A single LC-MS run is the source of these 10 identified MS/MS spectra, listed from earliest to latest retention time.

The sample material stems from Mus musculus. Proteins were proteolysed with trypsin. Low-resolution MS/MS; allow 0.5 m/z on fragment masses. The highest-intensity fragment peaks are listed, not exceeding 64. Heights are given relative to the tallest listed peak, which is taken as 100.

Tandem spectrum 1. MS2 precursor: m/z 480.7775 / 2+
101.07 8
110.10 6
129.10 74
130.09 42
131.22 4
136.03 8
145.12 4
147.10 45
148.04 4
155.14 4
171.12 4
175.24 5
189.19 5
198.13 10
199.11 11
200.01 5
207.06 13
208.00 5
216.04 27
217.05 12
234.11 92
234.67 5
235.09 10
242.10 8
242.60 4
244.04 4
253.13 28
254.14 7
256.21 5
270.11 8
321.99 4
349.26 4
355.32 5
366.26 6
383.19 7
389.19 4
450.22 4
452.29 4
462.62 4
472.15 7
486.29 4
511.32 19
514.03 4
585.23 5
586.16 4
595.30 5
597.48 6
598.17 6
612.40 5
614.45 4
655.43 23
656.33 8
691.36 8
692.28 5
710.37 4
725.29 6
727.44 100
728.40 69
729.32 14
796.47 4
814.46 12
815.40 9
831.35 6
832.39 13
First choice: LRIQTDSK (prob. 99%)
Mass error: +0.5 ppm; Explained intensity: 55%; Backbone bonds with an ion: 6 of 7; Residues the ladder does not order: L1-R2
Matched peaks: 129.10: y1-18; 147.10: y1; 216.04: y2-18; 234.11: y2; 242.10: a2; 253.13: b2-17; 270.11: b2; 349.26: y3; 355.32: a3; 366.26: b3-17; 383.19: b3; 450.22: y4; 511.32: b4; 595.30: b5-17; 612.40: b5; 691.36: y6; 692.28: y6 iso1; 710.37: b6-17; 727.44: b6; 796.47: b7-18; 814.46: b7

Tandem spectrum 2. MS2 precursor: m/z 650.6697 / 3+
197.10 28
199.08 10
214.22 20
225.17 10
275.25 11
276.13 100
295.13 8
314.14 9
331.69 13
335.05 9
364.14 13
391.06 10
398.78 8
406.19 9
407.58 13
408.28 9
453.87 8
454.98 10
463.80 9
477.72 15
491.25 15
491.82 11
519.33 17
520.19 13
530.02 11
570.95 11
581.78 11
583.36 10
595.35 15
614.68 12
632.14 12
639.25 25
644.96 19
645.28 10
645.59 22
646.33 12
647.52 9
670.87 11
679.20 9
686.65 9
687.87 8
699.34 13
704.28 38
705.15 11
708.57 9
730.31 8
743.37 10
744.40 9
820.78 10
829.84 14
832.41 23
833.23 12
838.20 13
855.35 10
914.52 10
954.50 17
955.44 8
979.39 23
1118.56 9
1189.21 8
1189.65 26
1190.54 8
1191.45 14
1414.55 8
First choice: QITGHHSPLFQGQKDTR (prob. 99%)
Mass error: +0.3 ppm; Explained intensity: 46%; Backbone bonds with an ion: 9 of 16; Taxon: Mus musculus; Residues the ladder does not order: Q1-I2, T3-H6, P8-L9, G12-Q13, T16-R17
Matched peaks: 214.22: a2; 225.17: b2-17; 276.13: y2; 391.06: y3; 519.33: y4; 595.35: y10^2+; 639.25: y11^2+; 644.96: precursor-18^3+; 646.33: a6; 704.28: y6; 705.15: y6 iso1; 743.37: b7-18; 832.41: y7; 833.23: y7 iso1; 838.20: b15^2+; 855.35: y15^2+; 979.39: y8; 1118.56: b10; 1189.65: y10; 1190.54: y10 iso1

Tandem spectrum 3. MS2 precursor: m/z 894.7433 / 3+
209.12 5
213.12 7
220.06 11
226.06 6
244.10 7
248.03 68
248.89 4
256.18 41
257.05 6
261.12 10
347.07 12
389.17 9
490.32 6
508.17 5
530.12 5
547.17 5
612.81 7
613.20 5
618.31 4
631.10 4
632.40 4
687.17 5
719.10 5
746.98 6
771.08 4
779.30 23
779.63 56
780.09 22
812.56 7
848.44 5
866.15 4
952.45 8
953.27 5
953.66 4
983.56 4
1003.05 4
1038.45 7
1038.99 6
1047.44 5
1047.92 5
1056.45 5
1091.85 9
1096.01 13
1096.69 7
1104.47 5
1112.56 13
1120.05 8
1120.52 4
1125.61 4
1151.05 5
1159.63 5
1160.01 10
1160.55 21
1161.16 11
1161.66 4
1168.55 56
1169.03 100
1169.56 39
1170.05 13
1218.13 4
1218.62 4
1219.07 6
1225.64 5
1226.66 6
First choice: SC[+57.0215]VPGAQKDRFPNLC[+57.0215]SSC[+57.0215]AGTGANK (prob. 99%)
Mass error: -1.0 ppm; Explained intensity: 45%; Backbone bonds with an ion: 12 of 24; Taxon: Mus musculus; Residues the ladder does not order: S1-C2, A6-N13, S16-C18, G22-A23, N24-K25
Matched peaks: 220.06: a2; 244.10: y2-17; 248.03: b2; 261.12: y2; 347.07: b3; 389.17: y4; 490.32: y5; 547.17: y6; 618.31: y7; 779.63: y22^3+; 952.45: y10; 953.27: y10 iso1; 1091.85: y20^2+; 1112.56: y11; 1120.05: y21^2+; 1160.01: y22-17^2+ or y22-18^2+; 1169.03: y22^2+; 1218.13: y23^2+; 1225.64: y12

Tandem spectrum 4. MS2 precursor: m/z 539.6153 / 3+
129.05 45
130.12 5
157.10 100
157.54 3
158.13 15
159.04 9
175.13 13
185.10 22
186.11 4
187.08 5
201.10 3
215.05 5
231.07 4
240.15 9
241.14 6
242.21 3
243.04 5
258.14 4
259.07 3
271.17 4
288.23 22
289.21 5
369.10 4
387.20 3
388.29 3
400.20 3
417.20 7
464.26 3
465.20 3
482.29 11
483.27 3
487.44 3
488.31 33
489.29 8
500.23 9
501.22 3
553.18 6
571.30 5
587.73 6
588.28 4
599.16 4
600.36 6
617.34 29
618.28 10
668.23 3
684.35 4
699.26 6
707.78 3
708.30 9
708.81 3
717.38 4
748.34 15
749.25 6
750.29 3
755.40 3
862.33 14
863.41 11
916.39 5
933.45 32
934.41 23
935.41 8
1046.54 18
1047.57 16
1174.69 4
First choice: AIEEKLANMEAEIR (prob. 99%)
Mass error: +0.1 ppm; Explained intensity: 61%; Backbone bonds with an ion: 11 of 13; Taxon: Mus musculus; Residues the ladder does not order: A1-I2
Matched peaks: 157.10: a2 or y1-18; 175.13: y1; 185.10: b2; 271.17: y2-17; 288.23: y2; 400.20: y3-17; 417.20: y3; 488.31: y4; 489.29: y4 iso1; 571.30: b5; 587.73: y10^2+; 617.34: y5; 618.28: y5 iso1; 684.35: b6; 708.30: y12-17^2+ or y12-18^2+; 748.34: y6; 749.25: y6 iso1; 755.40: b7; 862.33: y7; 916.39: y8-17; 933.45: y8; 934.41: y8 iso1; 1046.54: y9; 1174.69: y10

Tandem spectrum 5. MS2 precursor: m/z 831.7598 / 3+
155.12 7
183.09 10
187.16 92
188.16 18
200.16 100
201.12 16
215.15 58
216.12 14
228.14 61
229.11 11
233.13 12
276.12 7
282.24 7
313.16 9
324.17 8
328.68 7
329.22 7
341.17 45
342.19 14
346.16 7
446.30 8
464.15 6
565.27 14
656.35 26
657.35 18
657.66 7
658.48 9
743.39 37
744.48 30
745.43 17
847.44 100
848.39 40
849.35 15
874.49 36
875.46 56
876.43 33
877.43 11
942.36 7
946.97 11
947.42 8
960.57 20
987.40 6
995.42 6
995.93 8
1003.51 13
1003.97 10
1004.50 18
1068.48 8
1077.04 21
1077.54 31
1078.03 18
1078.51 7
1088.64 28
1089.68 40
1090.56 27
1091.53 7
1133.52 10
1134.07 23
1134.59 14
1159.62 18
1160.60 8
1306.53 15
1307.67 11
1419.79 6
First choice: NLLFNDNTEC[+57.0215]LAKIPGKTTSEK (prob. 99%)
Mass error: -0.2 ppm; Explained intensity: 40%; Backbone bonds with an ion: 11 of 21; Taxon: Mus musculus; Residues the ladder does not order: N1-L2, D6-L11, P15-K17, T19-S20, E21-K22
Matched peaks: 200.16: a2; 228.14: b2; 276.12: y2; 313.16: a3; 324.17: b3-17; 341.17: b3; 346.16: y3-17; 446.30: y4-18; 464.15: y4; 565.27: y5; 847.44: y8; 848.39: y8 iso1; 946.97: y17^2+; 960.57: y9; 1003.51: y18^2+; 1077.04: y19^2+; 1088.64: y10; 1134.07: y20^2+; 1159.62: y11; 1160.60: y11 iso1

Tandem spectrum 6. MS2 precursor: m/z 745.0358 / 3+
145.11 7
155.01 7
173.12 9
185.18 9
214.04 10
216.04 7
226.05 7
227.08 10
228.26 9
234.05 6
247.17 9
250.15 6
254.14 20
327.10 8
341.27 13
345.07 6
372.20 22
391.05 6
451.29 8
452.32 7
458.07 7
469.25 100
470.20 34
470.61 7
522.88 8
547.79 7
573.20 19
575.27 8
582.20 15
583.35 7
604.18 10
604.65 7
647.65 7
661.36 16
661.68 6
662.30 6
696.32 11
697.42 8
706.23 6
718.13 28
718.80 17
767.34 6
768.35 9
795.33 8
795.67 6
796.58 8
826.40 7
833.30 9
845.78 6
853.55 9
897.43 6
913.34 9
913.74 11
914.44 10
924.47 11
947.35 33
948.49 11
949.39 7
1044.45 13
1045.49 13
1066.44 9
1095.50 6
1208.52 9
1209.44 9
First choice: SRTLDMENFNTEVNIPPGAK (prob. 99%)
Mass error: +0.5 ppm; Explained intensity: 54%; Backbone bonds with an ion: 14 of 19; Taxon: Mus musculus; Residues the ladder does not order: S1-T3, M6-E7, P17-A19
Matched peaks: 173.12: b3^2+; 216.04: a2; 226.05: b2-18; 227.08: b2-17; 327.10: b3-18; 345.07: b3; 372.20: y4; 451.29: y5-18; 458.07: b4; 469.25: y5; 470.20: y5 iso1; 547.79: b9^2+; 573.20: b5; 582.20: y6; 583.35: y6 iso1; 604.65: b10^2+; 696.32: y7; 795.33: y8; 826.40: b14^2+; 833.30: b7; 924.47: y9; 947.35: b8; 948.49: b8 iso1; 1044.45: b19^2+; 1066.44: a9; 1208.52: b10; 1209.44: b10 iso1

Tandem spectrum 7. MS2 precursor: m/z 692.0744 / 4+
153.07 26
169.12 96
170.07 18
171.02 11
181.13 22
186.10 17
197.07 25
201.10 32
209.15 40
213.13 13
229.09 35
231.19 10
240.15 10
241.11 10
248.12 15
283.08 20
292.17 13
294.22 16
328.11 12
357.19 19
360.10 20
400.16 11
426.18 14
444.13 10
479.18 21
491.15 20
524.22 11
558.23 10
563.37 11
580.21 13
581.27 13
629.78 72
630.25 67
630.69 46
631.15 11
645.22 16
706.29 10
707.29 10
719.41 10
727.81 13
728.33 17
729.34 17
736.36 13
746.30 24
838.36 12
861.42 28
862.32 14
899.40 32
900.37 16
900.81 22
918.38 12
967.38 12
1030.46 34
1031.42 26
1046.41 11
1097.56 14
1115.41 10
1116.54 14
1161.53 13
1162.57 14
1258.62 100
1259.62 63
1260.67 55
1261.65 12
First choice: EPFYKVDGQSC[+57.0215]PVPMMYQEGKFK (prob. 90%)
Mass error: -0.5 ppm; Explained intensity: 39%; Backbone bonds with an ion: 9 of 22; Taxon: Mus musculus; Residues the ladder does not order: E1-Y4, K5-C11, P12-V13, Q18-E19, G20-K21, F22-K23
Matched peaks: 209.15: b2-18; 240.15: y4^2+; 294.22: y2; 479.18: y4; 629.78: y16^3+ or y10^2+; 728.33: y12^2+; 736.36: y6; 746.30: b6-18; 861.42: b7-18; 862.32: b7-18 iso1; 899.40: y7; 900.37: y7 iso1; 918.38: b8-18; 1030.46: y8; 1031.42: y8 iso1; 1046.41: b9-18; 1115.41: y19^2+; 1161.53: y9; 1258.62: y10; 1259.62: y10 iso1

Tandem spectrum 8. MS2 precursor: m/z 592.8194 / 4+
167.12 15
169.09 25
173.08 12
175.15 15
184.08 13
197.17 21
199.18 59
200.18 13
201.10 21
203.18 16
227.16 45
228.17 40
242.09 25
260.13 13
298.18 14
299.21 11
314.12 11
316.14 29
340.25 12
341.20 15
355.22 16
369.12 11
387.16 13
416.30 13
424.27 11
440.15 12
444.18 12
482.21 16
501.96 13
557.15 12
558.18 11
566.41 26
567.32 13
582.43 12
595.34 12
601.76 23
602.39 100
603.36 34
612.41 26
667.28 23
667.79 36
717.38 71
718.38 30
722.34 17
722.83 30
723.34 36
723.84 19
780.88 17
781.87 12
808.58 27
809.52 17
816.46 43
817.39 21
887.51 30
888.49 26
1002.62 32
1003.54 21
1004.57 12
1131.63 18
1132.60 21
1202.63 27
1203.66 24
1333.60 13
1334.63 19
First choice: IILQGSPVVQMAEDAVDGERLK (prob. 99%)
Mass error: +0.7 ppm; Explained intensity: 55%; Backbone bonds with an ion: 14 of 21; Taxon: Mus musculus; Residues the ladder does not order: Q4-S6, P7-V8, V9-Q10, G18-E19, L21-K22
Matched peaks: 199.18: a2; 227.16: b2; 260.13: y2; 340.25: b3; 416.30: y3; 501.96: y9^2+; 566.41: y10^2+; 595.34: b6-17; 601.76: y11^2+; 602.39: y5; 603.36: y5 iso1; 612.41: b6; 667.79: y12^2+; 717.38: y6; 718.38: y6 iso1; 780.88: y14^2+; 808.58: b8; 809.52: b8 iso1; 816.46: y7; 817.39: y7 iso1; 887.51: y8; 1002.62: y9; 1003.54: y9 iso1; 1131.63: y10; 1202.63: y11; 1203.66: y11 iso1; 1333.60: y12

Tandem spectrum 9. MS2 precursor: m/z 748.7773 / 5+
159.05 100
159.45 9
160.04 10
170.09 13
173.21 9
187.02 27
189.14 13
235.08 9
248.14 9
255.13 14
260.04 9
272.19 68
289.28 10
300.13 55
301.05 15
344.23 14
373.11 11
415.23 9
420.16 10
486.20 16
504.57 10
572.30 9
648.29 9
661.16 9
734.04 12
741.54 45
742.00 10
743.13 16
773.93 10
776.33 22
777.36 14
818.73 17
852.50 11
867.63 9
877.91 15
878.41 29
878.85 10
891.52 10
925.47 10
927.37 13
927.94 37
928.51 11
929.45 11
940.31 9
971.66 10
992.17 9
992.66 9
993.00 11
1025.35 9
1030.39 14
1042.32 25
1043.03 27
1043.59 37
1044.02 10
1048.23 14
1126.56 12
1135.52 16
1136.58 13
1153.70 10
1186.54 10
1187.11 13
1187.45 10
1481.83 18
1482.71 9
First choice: LWWLDLKSGAQATWTEVSWPHEKVDGALC[+57.0215]LDK (prob. 98%)
Mass error: -0.1 ppm; Explained intensity: 41%; Backbone bonds with an ion: 11 of 31; Taxon: Mus musculus; Residues the ladder does not order: L1-W2, L4-A12, W14-T15, S18-W19, P20-V24, G26-A27, L28-K32
Matched peaks: 159.05: imm(W); 272.19: a2; 300.13: b2; 486.20: b3; 648.29: y5; 741.54: y13^2+; 776.33: y7; 777.36: y7 iso1; 877.91: y15^2+; 891.52: y8; 927.94: y16^2+; 992.17: y17^2+; 1135.52: y19^2+; 1186.54: y20^2+; 1481.83: y13

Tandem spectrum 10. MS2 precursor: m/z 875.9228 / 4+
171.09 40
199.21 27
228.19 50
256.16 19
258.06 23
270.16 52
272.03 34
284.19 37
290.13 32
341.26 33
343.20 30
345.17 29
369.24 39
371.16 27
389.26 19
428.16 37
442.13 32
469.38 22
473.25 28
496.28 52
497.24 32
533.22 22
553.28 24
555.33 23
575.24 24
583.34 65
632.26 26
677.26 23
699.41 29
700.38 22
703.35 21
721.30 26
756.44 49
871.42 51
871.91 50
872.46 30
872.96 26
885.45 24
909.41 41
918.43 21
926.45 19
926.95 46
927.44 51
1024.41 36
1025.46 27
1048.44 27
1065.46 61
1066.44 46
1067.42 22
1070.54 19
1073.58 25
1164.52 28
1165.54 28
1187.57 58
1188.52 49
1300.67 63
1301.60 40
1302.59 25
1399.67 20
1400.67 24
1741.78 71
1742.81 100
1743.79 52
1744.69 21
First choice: EC[+57.0215]VGFGASQEVVVGLVQPSSAVLYDYYSPDHK (prob. 90%)
Mass error: +0.4 ppm; Explained intensity: 44%; Backbone bonds with an ion: 14 of 31; Residues the ladder does not order: E1-C2, G4-A7, S8-E10, V12-Q17, P18-A21, P29-D30, H31-K32
Matched peaks: 284.19: y2; 290.13: b2; 371.16: b3-18; 389.26: b3; 428.16: b4-18; 496.28: y4; 533.22: b10^2+; 575.24: b5-18; 583.34: y5; 632.26: b6-18; 703.35: b7-18; 721.30: b7; 909.41: y7; 918.43: b9-18; 926.45: y16-18^2+; 1024.41: y8; 1025.46: y8 iso1; 1048.44: b10-17; 1065.46: b10; 1066.44: b10 iso1; 1164.52: b11; 1187.57: y9; 1188.52: y9 iso1; 1300.67: y10; 1301.60: y10 iso1; 1399.67: y11; 1741.78: y15